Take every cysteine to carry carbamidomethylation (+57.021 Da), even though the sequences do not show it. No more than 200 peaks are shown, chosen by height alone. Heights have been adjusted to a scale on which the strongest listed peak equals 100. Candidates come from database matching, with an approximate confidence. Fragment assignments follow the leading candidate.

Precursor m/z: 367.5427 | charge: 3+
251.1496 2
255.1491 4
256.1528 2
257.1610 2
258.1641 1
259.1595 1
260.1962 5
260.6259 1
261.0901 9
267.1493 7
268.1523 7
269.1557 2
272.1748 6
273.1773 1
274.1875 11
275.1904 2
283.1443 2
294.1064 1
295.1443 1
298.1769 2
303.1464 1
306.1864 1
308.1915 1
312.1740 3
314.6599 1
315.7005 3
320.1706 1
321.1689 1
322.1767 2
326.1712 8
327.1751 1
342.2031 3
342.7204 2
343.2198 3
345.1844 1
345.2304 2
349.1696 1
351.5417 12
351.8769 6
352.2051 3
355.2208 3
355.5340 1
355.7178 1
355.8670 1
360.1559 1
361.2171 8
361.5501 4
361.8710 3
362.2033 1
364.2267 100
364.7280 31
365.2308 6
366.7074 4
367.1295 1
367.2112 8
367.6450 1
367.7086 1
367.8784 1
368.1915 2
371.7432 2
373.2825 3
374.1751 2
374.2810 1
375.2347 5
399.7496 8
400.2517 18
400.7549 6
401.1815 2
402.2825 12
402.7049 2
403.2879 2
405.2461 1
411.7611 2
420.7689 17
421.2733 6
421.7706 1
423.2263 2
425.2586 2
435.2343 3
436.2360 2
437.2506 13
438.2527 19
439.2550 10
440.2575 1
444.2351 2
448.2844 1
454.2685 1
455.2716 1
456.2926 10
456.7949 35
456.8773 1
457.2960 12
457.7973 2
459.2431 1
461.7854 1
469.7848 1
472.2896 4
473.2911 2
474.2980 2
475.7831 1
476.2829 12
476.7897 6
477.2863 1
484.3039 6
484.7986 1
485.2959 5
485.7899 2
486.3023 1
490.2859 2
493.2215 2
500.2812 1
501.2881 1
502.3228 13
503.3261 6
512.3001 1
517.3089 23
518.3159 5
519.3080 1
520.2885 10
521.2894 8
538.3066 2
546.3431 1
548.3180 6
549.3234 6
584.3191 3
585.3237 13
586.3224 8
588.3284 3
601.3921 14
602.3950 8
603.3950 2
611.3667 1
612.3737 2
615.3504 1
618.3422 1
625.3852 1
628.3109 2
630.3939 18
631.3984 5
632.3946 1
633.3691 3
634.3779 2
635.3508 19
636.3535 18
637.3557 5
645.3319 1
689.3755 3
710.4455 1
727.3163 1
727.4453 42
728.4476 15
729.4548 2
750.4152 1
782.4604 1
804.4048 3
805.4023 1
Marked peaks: y2 274.19; y3 402.28; y4 517.31; y4^2+ 259.16; y5 630.39; y5^2+ 315.70; y6 727.45; y6^2+ 364.23; y7^2+ 420.77; b2 261.09; b3 374.18; y2-17 257.16; y4-17 500.28; y6-18^2+ 355.22; y6-17^2+ 355.72; y7-18^2+ 411.76; y8-18^2+ 476.28; precursor-17^3+ 361.87; PLD internal 326.17; LPLD internal 439.26; PLDK internal 454.27; y2 isotope 275.19; PLD internal isotope 327.18; precursor-17^3+ isotope 362.20; y6^2+ isotope 364.73; y6^2+ 2nd isotope 365.23; y3 isotope 403.29; y7^2+ isotope 421.27; y7^2+ 2nd isotope 421.77; LPLD internal isotope 440.26; y4 isotope 518.32; y5 isotope 631.40; y6 isotope 728.45; y6 2nd isotope 729.45
Possible sequences:
1. MELPLDKVR	near certain, 99%
Mods: none
Formula: C48H85N13O14S
Calculated monoisotopic mass: 1099.6060 Da
Precursor error: +0.3 ppm
Bond coverage: 6 of 8
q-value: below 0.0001
Measured neutral mass: 1099.606 Da
Residues whose order the peaks leave open: M1-E2, V8-R9

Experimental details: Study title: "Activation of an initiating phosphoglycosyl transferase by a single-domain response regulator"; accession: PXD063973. Origin (species): Myxococcus xanthus DK 1622. Recorded for this sample: strain: DK1622 background; material: cells. Enzyme used for proteolysis: trypsin. Fragmentation by HCD; spectra measured on Orbitrap Exploris 480.